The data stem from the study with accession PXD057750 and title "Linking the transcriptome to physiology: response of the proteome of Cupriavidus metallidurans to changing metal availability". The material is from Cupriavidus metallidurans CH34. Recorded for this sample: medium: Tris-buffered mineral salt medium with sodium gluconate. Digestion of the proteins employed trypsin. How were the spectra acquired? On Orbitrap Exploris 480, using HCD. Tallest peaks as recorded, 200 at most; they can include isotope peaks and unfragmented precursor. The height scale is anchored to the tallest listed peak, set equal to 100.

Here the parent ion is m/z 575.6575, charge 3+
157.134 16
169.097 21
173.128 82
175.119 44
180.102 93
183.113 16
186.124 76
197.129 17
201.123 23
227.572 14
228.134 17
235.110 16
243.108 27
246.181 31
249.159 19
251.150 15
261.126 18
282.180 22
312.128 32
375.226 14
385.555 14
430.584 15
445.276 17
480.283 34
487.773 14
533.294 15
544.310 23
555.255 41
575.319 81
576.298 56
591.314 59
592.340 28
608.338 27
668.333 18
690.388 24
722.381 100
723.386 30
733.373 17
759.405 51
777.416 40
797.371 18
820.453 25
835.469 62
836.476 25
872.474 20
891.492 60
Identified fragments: 246.18 -> y2 +VK, 197.13 -> y3^2 +F, 480.28 -> y4 +S, 608.34 -> y5 +Q, 722.38 -> y6 +N, 835.47 -> y7 +L, 591.31 -> b4, 690.39 -> b5 +V, 777.42 -> b6 +S, 759.41 -> b6-18, 723.39 -> y6 13C, 836.48 -> y7 13C
Shortlist: {"(+57.02)-YLKEVSLLNQSFVK": "40%", "YLK(+57.02)EVSLLNQSFVK": "30%"}